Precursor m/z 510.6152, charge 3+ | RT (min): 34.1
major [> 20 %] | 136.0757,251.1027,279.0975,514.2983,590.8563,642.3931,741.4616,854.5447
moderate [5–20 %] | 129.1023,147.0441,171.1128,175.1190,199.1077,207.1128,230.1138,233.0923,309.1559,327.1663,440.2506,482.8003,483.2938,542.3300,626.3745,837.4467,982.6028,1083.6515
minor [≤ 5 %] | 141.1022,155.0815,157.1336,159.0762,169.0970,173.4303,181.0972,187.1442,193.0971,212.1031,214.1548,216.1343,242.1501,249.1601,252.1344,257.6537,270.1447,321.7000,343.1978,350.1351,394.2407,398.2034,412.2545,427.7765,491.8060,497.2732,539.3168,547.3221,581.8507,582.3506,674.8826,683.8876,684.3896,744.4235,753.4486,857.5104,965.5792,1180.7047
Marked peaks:
175.12	y1 +R
514.30	y4 +PLE
257.65	y4++
642.39	y5 +K
321.70	y5++
741.46	y6 +V
854.54	y7 +L
427.78	y7++
982.60	y8 +Q
491.81	y8++
1083.65	y9 +T
542.33	y9++
1180.70	y10 +P
590.86	y10++
394.24	y10+++
626.37	y11++ +A
683.89	y12++ +D
279.10	b2 +YD
350.14	b3 +A
497.27	y4-NH3
965.58	y8-NH3
482.80	y8-H2O++
483.29	y8-NH3++
581.85	y10-H2O++
674.88	y12-H2O++
251.10	a2
141.10	internal AP-CO
169.10	internal AP
171.11	internal PT-CO
181.10	internal PT-H2O
199.11	internal PT
212.10	internal TQ-H2O
214.15	internal QL-CO
230.11	internal TQ
242.15	internal QL
252.13	internal APT-H2O
270.14	internal APT
309.16	internal PTQ-H2O
327.17	internal PTQ
343.20	internal TQL
398.20	internal APTQ
440.25	internal PTQL
539.32	internal PTQLV
136.08	Y immonium
582.35	y10-H2O++ isotope
684.39	y12++ isotope
Ranking:
1) YDAPTQLVKPLER (99%)
Modified residues: none
Elemental formula: C69H112N18O21
Calculated mass: 1528.8249 Da
Precursor mass error: -0.8 ppm
Share of listed intensity explained: 86%
Neutral mass: 1528.824 Da
Order taken from the database: P10-E12

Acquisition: The proteins were cleaved with trypsin. Spectra were recorded on Orbitrap Fusion using HCD fragmentation.